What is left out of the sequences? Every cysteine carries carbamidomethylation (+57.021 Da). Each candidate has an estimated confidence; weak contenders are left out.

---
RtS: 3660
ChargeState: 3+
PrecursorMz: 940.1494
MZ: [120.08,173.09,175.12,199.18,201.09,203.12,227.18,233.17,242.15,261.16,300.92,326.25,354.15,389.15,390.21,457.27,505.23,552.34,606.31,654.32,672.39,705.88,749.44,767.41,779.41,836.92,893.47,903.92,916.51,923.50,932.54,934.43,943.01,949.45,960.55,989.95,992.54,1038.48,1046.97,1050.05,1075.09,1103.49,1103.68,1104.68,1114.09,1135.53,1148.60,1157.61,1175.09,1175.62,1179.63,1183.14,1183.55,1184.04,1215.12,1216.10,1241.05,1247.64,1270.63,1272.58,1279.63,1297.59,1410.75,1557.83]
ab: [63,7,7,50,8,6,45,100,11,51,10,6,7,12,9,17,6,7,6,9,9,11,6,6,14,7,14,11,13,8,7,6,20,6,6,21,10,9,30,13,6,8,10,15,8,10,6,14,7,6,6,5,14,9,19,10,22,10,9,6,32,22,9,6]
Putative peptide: FLQ(deam)DSQDVVLDFPFKDGVLTASM(ox)TK 0.99
Modified residues: deamidation on Q3 and oxidation on M23
Calculated mass: 2817.3783 Da
Precursor error: +17.1 ppm
Share of listed intensity explained: 51%
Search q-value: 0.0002
Protein match: Type III restriction-modification system methylation subunit (mod, A0A1Z5AXG4)
Position in protein: 88-112
Order not shown by the fragments: F1-L2, P13-D16, G17-V18, T20-K25
Peak labels:
233.17 a_2
120.08 immonium F
261.16 b_2
1279.63 y_23(2+)
943.01 y_17(2+)
1215.12 y_22(2+)
893.47 y_16(2+)
779.41 y_14(2+)
1157.61 y_21(2+)
1050.05 y_19(2+)
705.88 y_13(2+)
1247.64 y_23-CH4SO(2+)
992.54 y_18(2+)
1270.63 y_23-H2O(2+)
390.21 b_3
654.32 y_6
1410.75 y_13
1114.09 y_20(2+)
923.50 y_9
836.92 y_15(2+)
173.09 int. TA
505.23 b_4
767.41 y_7
960.55 y_18-CH4SO(2+)
1148.60 y_11-H2O
1557.83 y_14
934.43 b_8

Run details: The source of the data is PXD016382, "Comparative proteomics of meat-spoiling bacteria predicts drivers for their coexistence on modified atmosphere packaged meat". Cleaved with trypsin. Note that the data were acquired on Q Exactive HF-X with HCD fragmentation.